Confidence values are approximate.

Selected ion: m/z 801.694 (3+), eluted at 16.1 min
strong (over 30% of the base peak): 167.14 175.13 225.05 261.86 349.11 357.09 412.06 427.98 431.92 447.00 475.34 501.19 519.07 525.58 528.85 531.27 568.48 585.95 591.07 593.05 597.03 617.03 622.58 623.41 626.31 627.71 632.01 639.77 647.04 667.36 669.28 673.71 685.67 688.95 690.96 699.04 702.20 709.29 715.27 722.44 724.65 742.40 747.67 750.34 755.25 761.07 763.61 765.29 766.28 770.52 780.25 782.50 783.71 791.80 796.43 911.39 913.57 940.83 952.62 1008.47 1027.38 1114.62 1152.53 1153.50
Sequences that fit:
#1 SSSRGPYESGSGHSSGLGH[Carbamidomethyl]QESR, more likely than not
Observed mass: 2402.060 Da
Identified fragments: y1 or b2 (175.13), b5 (475.34), y11++ (626.31), b14++ (688.95), b16++ (761.07), y6 or y15++ (770.52), b10 (1008.47), y9 (1027.38), y10 (1114.62), b12 (1152.53)

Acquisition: The analysed material came from Rattus norvegicus. Streptavidin pull-down of biotinylated baits from rat brain RIPA lysate; SDS-PAGE, in-gel trypsin digestion; nanoLC C18 (50 cm) 105 min gradient; Orbitrap Fusion Lumos, positive DDA, HCD, ion trap MS/MS. Recorded for this sample: strain: Sprague-Dawley; material: brain lysate pull-down; extract: streptavidin pull-down, in-gel tryptic digest. Digestion protease: trypsin. Instrument used: Orbitrap Fusion Lumos. Fragmentation used: HCD. Fragments were measured at unit resolution, so match them within 0.5 m/z.